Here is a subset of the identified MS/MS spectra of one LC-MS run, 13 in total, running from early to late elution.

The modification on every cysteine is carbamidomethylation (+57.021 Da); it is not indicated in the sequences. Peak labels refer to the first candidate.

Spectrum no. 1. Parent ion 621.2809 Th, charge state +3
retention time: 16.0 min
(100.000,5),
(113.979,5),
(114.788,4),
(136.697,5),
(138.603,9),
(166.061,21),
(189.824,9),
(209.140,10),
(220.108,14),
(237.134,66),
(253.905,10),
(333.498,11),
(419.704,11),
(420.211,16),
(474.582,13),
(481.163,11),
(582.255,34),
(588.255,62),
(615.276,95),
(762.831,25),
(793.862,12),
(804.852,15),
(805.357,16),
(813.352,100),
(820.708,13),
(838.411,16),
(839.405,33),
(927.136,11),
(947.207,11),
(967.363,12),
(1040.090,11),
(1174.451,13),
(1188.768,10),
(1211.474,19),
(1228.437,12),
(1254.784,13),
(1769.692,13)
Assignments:
y7: 967.363
y9: 1211.474
y12²⁺: 762.831
y13²⁺: 813.352
y14³⁺: 588.255
b2: 237.134
a2: 209.140
precursor-H2O³⁺: 615.276
First choice: VHTGQKPFQCNECEK, high, 90%
Precursor neutral mass: 1860.821 Da; Residues the ladder does not order: G4-K6, P7-F8, Q9-K15

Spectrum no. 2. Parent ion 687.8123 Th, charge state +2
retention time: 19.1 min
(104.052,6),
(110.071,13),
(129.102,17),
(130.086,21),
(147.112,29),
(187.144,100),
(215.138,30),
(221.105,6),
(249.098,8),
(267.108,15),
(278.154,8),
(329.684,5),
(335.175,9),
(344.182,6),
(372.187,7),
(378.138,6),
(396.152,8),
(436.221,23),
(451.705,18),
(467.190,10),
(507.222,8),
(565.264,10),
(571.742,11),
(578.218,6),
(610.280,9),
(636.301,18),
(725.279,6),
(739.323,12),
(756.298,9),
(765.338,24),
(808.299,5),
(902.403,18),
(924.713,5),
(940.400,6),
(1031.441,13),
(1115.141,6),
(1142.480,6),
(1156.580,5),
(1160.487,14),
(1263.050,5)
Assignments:
y1: 147.112
y2: 278.154
y3: 335.175
y4: 436.221
y5: 565.264
y6: 636.301
y7: 765.338
y8: 902.403
y8²⁺: 451.705
y9: 1031.441
y10: 1160.487
b2: 215.138
b3: 344.182
b5: 610.280
b6: 739.323
y1-H2O: 129.102
y1-NH3: 130.086
y9-H2O²⁺: 507.222
y10-H2O: 1142.480
y10-H2O²⁺: 571.742
a2: 187.144
internal EH-H2O: 249.098
internal EH: 267.108
internal EEH-H2O: 378.138
internal EEH: 396.152
internal EHEA: 467.190
imm(M): 104.052
imm(H): 110.071
First choice: TLEEHEAETGMK, very high, 99%
Precursor neutral mass: 1373.610 Da; Residues the ladder does not order: T1-L2

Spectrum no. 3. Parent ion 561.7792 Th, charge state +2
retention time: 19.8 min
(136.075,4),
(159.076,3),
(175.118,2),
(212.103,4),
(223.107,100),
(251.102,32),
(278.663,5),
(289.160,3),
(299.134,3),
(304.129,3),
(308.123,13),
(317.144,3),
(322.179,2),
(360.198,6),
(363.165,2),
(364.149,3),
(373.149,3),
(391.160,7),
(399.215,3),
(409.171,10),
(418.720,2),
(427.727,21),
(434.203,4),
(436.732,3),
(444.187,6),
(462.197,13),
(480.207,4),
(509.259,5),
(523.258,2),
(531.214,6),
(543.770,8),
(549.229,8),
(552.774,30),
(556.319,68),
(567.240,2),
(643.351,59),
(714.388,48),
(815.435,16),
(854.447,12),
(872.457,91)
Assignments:
y1: 175.118
y2: 289.160
y3: 360.198
y5: 556.319
y5²⁺: 278.663
y6: 643.351
y6²⁺: 322.179
y7: 714.388
y8: 815.435
y9: 872.457
y9²⁺: 436.732
b2: 251.102
b3: 308.123
b4: 409.171
b5: 480.207
b6: 567.240
y8-H2O²⁺: 399.215
y9-H2O: 854.447
y9-H2O²⁺: 427.727
y10-H2O²⁺: 509.259
b4-H2O: 391.160
b5-H2O: 462.197
b6-H2O: 549.229
a2: 223.107
precursor-H2O²⁺: 552.774
internal GT: 159.076
internal GTAS: 317.144
imm(Y): 136.075
First choice: SYGTASPVANR, very high, 99%
Precursor neutral mass: 1121.544 Da; Residues the ladder does not order: S1-Y2, P7-V8

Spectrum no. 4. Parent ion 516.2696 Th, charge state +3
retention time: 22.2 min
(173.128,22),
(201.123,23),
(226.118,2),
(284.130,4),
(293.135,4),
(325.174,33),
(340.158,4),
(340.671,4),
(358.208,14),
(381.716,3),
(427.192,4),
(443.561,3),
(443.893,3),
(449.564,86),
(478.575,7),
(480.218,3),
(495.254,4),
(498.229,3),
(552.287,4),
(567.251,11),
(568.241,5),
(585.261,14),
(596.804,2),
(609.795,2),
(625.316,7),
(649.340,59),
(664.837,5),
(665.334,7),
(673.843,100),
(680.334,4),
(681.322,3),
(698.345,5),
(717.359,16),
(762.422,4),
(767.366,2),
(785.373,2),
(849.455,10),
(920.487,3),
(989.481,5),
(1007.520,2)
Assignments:
y3: 358.208
y5: 552.287
y6: 649.340
y6²⁺: 325.174
y7: 762.422
y7²⁺: 381.716
y8: 849.455
y9: 920.487
y10: 1007.520
y12²⁺: 596.804
y13²⁺: 625.316
y14²⁺: 673.843
y14³⁺: 449.564
y15²⁺: 717.359
y15³⁺: 478.575
b2: 201.123
b8: 698.345
b9: 785.373
y14-H2O²⁺: 664.837
y14-NH3²⁺: 665.334
b8-H2O: 680.334
b8-NH3: 681.322
b9-H2O: 767.366
a2: 173.128
internal PGA: 226.118
internal PGAN: 340.158
internal PGANS: 427.192
internal PGANSA: 498.229
First choice: ISPGANSASLPGHPNK, very high, 99%
Precursor neutral mass: 1545.787 Da; Residues the ladder does not order: A5-N6, G12-H13, P14-K16

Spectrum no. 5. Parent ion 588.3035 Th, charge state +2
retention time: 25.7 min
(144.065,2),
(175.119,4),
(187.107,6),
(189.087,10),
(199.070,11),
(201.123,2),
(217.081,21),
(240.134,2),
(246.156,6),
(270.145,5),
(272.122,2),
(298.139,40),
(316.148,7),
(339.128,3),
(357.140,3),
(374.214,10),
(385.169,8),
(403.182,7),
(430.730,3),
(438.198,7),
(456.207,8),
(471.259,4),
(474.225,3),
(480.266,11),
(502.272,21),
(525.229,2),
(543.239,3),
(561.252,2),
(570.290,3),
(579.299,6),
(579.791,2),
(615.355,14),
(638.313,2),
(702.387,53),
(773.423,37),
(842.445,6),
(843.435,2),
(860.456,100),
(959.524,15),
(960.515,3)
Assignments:
y1: 175.119
y2: 246.156
y3: 374.214
y4: 502.272
y5: 615.355
y6: 702.387
y7: 773.423
y8: 860.456
y8²⁺: 430.730
y9: 959.524
y9²⁺: 480.266
b2: 217.081
b3: 316.148
b4: 403.182
b6: 561.252
y8-H2O: 842.445
y8-NH3: 843.435
y9-H2O²⁺: 471.259
b2-H2O: 199.070
b3-H2O: 298.139
b4-H2O: 385.169
b5-H2O: 456.207
b6-H2O: 543.239
a2: 189.087
precursor-H2O²⁺: 579.299
precursor-NH3²⁺: 579.791
internal VS: 187.107
internal TV: 201.123
First choice: DTVSASLQQAR, very high, 99%
Precursor neutral mass: 1174.592 Da; Residues the ladder does not order: D1-T2

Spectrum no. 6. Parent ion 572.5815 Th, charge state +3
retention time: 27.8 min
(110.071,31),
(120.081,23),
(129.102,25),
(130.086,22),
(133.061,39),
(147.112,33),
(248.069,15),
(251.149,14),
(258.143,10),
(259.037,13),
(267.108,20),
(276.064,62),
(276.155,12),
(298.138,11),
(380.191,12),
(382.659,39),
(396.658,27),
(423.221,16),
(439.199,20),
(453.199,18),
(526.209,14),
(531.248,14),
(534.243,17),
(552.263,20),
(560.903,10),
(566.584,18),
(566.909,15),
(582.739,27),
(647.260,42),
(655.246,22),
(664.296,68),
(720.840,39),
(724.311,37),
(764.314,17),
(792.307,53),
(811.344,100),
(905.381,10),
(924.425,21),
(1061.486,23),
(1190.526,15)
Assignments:
y1: 147.112
y2: 276.155
y3: 423.221
y4: 552.263
y6: 724.311
y7: 811.344
y8: 924.425
y9: 1061.486
y9²⁺: 531.248
y10: 1190.526
y11²⁺: 664.296
y12²⁺: 720.840
b2: 276.064
b4: 526.209
b5: 655.246
b6: 792.307
b6²⁺: 396.658
b7: 905.381
b7²⁺: 453.199
b10²⁺: 582.739
b11²⁺: 647.260
y1-H2O: 129.102
y1-NH3: 130.086
y2-H2O: 258.143
a2: 248.069
a6: 764.314
precursor-H2O³⁺: 566.584
precursor-NH3³⁺: 566.909
internal IH: 251.149
internal HE: 267.108
internal IHE: 380.191
imm(H): 110.071
imm(F): 120.081
First choice: DCIHEHLSGDEFEK, very high, 99%
Precursor neutral mass: 1714.723 Da; Residues the ladder does not order: D1-C2, G9-D10

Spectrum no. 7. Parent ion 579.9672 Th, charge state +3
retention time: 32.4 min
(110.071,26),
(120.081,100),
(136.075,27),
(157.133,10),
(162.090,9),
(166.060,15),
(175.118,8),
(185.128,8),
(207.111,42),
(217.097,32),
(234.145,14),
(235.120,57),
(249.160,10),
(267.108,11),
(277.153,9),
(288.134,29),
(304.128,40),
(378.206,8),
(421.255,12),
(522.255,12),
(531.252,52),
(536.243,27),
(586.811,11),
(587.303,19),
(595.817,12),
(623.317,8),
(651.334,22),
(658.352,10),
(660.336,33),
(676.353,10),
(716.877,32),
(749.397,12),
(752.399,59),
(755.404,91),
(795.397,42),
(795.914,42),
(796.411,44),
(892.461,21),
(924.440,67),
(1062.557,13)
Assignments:
y2: 234.145
y6: 658.352
y7: 755.404
y7²⁺: 378.206
y8: 892.461
y11²⁺: 595.817
y12²⁺: 660.336
y13²⁺: 716.877
y14²⁺: 752.399
y15²⁺: 795.914
y11-H2O²⁺: 586.811
y11-NH3²⁺: 587.303
y12-H2O²⁺: 651.334
b2-H2O: 217.097
b3-H2O: 288.134
a2: 207.111
internal AL-CO: 157.133
internal AL: 185.128
internal HP: 235.120
imm(H): 110.071
imm(F): 120.081
y15²⁺ M+1: 796.411
First choice: FSALEQGIHPPQAQSK, very high, 99%
Precursor neutral mass: 1736.880 Da; Residues the ladder does not order: Q6-I8, P11-Q14, S15-K16

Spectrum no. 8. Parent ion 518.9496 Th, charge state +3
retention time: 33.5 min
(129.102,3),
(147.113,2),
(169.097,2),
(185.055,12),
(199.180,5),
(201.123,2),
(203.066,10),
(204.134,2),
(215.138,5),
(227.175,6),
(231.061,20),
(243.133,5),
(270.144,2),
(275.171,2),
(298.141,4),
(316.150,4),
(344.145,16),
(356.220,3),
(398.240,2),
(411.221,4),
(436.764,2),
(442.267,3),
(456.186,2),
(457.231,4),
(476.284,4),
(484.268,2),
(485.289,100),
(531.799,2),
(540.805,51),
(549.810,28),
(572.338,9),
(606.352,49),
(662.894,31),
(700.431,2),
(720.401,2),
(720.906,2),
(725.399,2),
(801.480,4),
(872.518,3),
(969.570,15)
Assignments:
y1: 147.113
y2: 204.134
y3: 275.171
y6: 572.338
y7: 700.431
y8: 801.480
y9: 872.518
y9²⁺: 436.764
y10: 969.570
y10²⁺: 485.289
y11²⁺: 549.810
y12²⁺: 606.352
y13²⁺: 662.894
y13³⁺: 442.267
y14²⁺: 720.401
b2: 231.061
b3: 344.145
b4: 457.231
y1-H2O: 129.102
y10-H2O²⁺: 476.284
y11-H2O²⁺: 540.805
a2: 203.066
a3: 316.150
internal PA: 169.097
internal LL-CO: 199.180
internal SI: 201.123
internal LE-CO: 215.138
internal LL: 227.175
internal LE: 243.133
internal PAT: 270.144
internal EPA: 298.141
internal LLE: 356.220
internal PATK: 398.240
internal LEPA: 411.221
y14²⁺ M+1: 720.906
First choice: DDLLEPATKPSIAGK, very high, 99%
Precursor neutral mass: 1553.827 Da; Residues the ladder does not order: P10-I12

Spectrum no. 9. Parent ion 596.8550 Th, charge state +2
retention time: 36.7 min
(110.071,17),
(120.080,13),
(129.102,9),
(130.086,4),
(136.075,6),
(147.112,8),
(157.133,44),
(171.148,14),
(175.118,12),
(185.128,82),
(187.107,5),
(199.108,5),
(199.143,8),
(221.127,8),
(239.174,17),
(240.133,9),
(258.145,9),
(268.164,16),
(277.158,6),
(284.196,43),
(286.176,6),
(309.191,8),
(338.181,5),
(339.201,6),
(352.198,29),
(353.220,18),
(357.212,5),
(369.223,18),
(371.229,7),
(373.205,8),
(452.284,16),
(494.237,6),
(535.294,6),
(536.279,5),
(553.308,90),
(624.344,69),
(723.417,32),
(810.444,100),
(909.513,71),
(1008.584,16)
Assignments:
y1: 175.118
y3: 369.223
y5: 553.308
y6: 624.344
y7: 723.417
y8: 810.444
y9: 909.513
y10: 1008.584
b2: 185.128
b3: 284.196
y3-NH3: 352.198
y5-H2O: 535.294
y5-NH3: 536.279
b5-H2O: 452.284
a2: 157.133
internal VV-CO: 171.148
internal VS: 187.107
internal VV: 199.143
internal SVA-H2O: 240.133
internal SVA: 258.145
internal VAP: 268.164
internal VVS: 286.176
internal VSVA: 357.212
First choice: ALVVSVAPSPPR, very high, 99%
Precursor neutral mass: 1191.695 Da; Residues the ladder does not order: A1-L2, P8-S9

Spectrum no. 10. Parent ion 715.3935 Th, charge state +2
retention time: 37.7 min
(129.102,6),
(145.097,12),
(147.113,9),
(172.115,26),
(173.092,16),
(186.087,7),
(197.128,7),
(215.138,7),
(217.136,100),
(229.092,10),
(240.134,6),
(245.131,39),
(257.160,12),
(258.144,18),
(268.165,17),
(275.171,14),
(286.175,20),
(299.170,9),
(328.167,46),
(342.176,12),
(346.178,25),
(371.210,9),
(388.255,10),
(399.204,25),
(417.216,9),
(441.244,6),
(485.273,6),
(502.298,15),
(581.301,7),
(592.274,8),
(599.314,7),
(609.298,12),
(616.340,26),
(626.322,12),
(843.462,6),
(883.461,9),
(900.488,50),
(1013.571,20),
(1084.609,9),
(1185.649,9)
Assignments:
y1: 147.113
y2: 275.171
y3: 388.255
y4: 502.298
y5: 616.340
y7: 843.462
y8: 900.488
y9: 1013.571
y10: 1084.609
y11: 1185.649
b2: 245.131
b3: 346.178
b4: 417.216
y1-H2O: 129.102
y2-H2O: 257.160
y2-NH3: 258.144
y4-NH3: 485.273
y5-NH3: 599.314
y8-NH3: 883.461
b3-H2O: 328.167
b4-H2O: 399.204
a2: 217.136
internal TA-CO: 145.097
internal TA: 173.092
internal GQ: 186.087
internal LT-H2O: 197.128
internal LT: 215.138
internal NN: 229.092
internal LTA-H2O: 268.165
internal LTA: 286.175
internal LGQ: 299.170
internal QVN: 342.176
internal VNNI: 441.244
First choice: MLTALGQVNNIQK, very high, 99%
Precursor neutral mass: 1428.772 Da; Residues the ladder does not order: M1-L2, Q7-V8

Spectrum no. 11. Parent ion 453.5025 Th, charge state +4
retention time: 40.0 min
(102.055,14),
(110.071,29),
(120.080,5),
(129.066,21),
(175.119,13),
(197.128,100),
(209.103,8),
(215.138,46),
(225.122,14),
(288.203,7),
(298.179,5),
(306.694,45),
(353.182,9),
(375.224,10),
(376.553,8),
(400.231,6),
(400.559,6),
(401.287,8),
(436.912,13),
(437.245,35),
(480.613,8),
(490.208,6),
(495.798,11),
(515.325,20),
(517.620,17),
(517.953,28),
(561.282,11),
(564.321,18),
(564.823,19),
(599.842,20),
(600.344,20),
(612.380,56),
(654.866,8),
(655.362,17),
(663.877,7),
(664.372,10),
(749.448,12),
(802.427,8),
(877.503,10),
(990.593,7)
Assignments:
y1: 175.119
y2: 288.203
y3: 401.287
y4: 515.325
y5: 612.380
y5²⁺: 306.694
y6: 749.448
y6²⁺: 375.224
y7: 877.503
y8: 990.593
y8²⁺: 495.798
y9²⁺: 564.321
y9³⁺: 376.553
y10²⁺: 599.842
y10³⁺: 400.231
y11²⁺: 663.877
y12³⁺: 480.613
y5-NH3²⁺: 298.179
y11-NH3²⁺: 655.362
b2-H2O: 225.122
a1: 102.055
a2: 215.138
internal AH: 209.103
imm(H): 110.071
y9²⁺ M+1: 564.823
y10²⁺ M+1: 600.344
First choice: EIEIQAHLQHPNILR, very high, 99%
Precursor neutral mass: 1809.981 Da; Residues the ladder does not order: E1-E3

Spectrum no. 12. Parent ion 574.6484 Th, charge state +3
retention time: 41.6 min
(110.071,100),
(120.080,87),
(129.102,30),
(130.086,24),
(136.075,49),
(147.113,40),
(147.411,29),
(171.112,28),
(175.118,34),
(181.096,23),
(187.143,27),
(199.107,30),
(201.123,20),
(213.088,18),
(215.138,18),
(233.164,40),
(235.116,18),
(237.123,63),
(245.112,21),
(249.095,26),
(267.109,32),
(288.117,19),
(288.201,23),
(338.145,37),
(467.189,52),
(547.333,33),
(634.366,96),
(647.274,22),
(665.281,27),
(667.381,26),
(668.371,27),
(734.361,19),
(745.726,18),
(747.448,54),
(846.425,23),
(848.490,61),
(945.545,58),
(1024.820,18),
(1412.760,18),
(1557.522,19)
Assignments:
y1: 147.113
y4: 547.333
y5: 634.366
y6: 747.448
y7: 848.490
y8: 945.545
y1-H2O: 129.102
y1-NH3: 130.086
b6-NH3: 647.274
internal PT-CO: 171.112
internal PT-H2O: 181.096
internal TL-CO: 187.143
internal PT: 199.107
internal LS: 201.123
internal TL: 215.138
internal HE-H2O: 249.095
internal HE: 267.109
imm(H): 110.071
imm(F): 120.080
First choice: AQHEPTLPTLSFRPK, high, 90%
Precursor neutral mass: 1720.923 Da; Residues the ladder does not order: A1-L7, F12-P14

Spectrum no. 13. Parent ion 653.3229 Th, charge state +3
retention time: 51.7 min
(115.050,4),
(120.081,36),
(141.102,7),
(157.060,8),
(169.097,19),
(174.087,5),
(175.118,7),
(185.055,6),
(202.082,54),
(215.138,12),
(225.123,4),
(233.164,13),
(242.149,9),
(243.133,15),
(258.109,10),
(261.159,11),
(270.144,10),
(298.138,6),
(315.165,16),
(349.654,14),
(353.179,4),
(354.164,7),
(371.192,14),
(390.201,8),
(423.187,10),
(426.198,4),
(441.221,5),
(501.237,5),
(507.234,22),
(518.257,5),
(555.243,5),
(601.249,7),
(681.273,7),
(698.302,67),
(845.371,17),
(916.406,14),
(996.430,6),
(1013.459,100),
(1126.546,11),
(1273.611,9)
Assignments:
y1: 175.118
y3: 441.221
y4: 601.249
y5: 698.302
y5²⁺: 349.654
y6: 845.371
y6²⁺: 423.187
y7: 916.406
y8: 1013.459
y8²⁺: 507.234
y9: 1126.546
y10: 1273.611
b2: 202.082
b3: 315.165
y5-NH3: 681.273
y8-NH3: 996.430
b2-NH3: 185.055
b3-NH3: 298.138
b4-NH3: 426.198
b5-NH3: 555.243
a2: 174.087
internal PA-CO: 141.102
internal PA: 169.097
internal EI-CO: 215.138
internal EI-H2O: 225.123
internal IF-CO: 233.164
internal LQ: 242.149
internal EI: 243.133
internal QE: 258.109
internal IF: 261.159
internal LQE-H2O: 353.179
internal LQE: 371.192
internal EIF: 390.201
internal QEIF: 518.257
imm(F): 120.081
First choice: SNLQEIFLPAFPCHER, very high, 99%
Precursor neutral mass: 1956.947 Da; Residues the ladder does not order: S1-N2, Q4-I6, H14-E15

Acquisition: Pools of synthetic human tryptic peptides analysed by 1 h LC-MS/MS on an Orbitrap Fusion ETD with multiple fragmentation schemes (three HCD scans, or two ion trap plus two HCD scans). The sample: run type: standard. Fragmentation was carried out by HCD. Sample: chemically synthesised peptides.